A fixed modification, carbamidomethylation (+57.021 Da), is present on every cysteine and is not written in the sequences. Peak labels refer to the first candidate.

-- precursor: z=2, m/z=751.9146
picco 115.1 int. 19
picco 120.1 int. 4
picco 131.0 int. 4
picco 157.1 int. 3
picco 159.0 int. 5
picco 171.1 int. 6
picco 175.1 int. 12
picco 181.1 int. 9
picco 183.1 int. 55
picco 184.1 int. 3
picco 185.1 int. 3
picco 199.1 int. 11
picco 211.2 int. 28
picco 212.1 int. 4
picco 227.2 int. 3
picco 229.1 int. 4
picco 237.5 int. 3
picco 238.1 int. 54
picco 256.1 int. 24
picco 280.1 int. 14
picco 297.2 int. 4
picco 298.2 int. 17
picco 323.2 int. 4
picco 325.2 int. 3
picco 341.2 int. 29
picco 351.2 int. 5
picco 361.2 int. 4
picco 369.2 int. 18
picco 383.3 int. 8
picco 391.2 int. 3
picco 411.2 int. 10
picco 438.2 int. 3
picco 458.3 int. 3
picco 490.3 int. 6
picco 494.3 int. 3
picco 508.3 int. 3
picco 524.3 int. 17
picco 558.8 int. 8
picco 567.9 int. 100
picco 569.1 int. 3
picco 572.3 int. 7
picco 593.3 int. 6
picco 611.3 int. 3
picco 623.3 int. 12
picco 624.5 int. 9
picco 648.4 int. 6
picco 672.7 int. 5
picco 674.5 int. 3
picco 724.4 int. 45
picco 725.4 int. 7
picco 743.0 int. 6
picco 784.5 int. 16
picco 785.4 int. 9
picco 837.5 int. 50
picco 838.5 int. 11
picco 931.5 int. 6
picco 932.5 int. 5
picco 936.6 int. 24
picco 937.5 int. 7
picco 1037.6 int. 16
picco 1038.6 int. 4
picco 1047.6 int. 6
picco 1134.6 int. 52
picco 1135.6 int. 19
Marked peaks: 175.1 = y1 +R, 361.2 = y3 +AD, 524.3 = y4 +Y, 623.3 = y5 +V, 724.4 = y6 +T, 837.5 = y7 +I, 936.6 = y8 +V, 1037.6 = y9 +T, 1134.6 = y10 +P, 567.9 = y10++, 159.0 = b2 +GT, 256.1 = b3 +P, 369.2 = b4 +L, 157.1 = y1-H2O, 558.8 = y10-H2O++, 238.1 = b3-H2O, 351.2 = b4-H2O, 648.4 = b7-H2O, 131.0 = a2, 341.2 = a4, 438.2 = a5, 743.0 = parent-H2O++, 725.4 = y6 isotope, 838.5 = y7 isotope, 937.5 = y8 isotope, 1038.6 = y9 isotope, 1135.6 = y10 isotope
Top candidate: GTPLPTVITVYADR - secure, 99%
Modifications: none
Molecular formula: C68H111N17O21
Monoisotopic mass: 1501.8140 Da
Mass error: +0.4 ppm
Share of listed intensity explained: 64%
Cleavages seen: 11 of 13
Order taken from the database: G1-T2, A12-D13

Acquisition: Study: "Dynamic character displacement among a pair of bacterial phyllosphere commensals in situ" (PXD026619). The study covers Rhizobium sp. Leaf68 and Sphingomonas sp. Leaf257. The proteins underwent trypsin digestion. The instrument in this experiment was Orbitrap Fusion; ions were fragmented by HCD. Fragment tolerance: 0.5 m/z.